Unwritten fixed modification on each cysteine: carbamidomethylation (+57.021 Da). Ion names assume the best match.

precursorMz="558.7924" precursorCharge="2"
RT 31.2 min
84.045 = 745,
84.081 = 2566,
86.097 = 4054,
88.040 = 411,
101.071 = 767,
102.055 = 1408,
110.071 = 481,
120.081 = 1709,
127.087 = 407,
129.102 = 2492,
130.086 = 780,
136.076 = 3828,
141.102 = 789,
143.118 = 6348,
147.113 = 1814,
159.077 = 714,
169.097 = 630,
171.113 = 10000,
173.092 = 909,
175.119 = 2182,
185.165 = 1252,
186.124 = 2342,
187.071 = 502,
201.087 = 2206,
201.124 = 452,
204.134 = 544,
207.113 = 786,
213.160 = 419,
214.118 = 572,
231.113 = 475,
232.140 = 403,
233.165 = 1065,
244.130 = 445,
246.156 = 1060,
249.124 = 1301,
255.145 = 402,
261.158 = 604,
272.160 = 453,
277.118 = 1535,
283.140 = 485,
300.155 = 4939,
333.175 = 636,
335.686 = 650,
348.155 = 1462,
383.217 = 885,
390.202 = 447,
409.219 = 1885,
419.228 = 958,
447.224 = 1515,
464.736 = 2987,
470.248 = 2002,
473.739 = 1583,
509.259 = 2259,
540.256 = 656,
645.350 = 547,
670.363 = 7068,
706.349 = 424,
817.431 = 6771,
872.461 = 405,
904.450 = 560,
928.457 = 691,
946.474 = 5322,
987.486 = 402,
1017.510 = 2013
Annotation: {"y_1": 175.119, "y_2": 246.156, "y_3": 383.217, "y_4": 470.248, "y_6": 670.363, "y_6++": 335.686, "y_7": 817.431, "y_7++": 409.219, "y_8": 946.474, "y_8++": 473.739, "y_9": 1017.510, "y_9++": 509.259, "b_2": 171.113, "b_3": 300.155, "b_4": 447.224, "y_5-NH3": 540.256, "y_8-H2O": 928.457, "y_8-H2O++": 464.736, "a_2": 143.118, "a_3": 272.160, "a_4": 419.228, "int AE-CO": 173.092, "int AE": 201.087, "int IS": 201.124, "int FI-CO": 233.165, "int EF-CO": 249.124, "int FI": 261.158, "int EF": 277.118, "int AEF": 348.155, "int EFI": 390.202, "imm E-H2O": 84.045, "imm L/I": 86.097, "imm E": 102.055, "imm H": 110.071, "imm F": 120.081}
Leading candidate: VAEFISSHAR
Estimated confidence: 99%
Mods: none
Elemental formula: C49H77N15O15
Monoisotopic mass: 1115.5724 Da
Error: -1.9 ppm
Backbone bonds with an ion: 8 of 9
Measured neutral mass: 1115.570 Da

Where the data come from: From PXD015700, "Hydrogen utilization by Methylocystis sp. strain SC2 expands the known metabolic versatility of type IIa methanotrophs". The sample analysed here came from Methylocystis hydrogenophila. Digestion of the proteins employed trypsin. Acquisition was done on Q Exactive.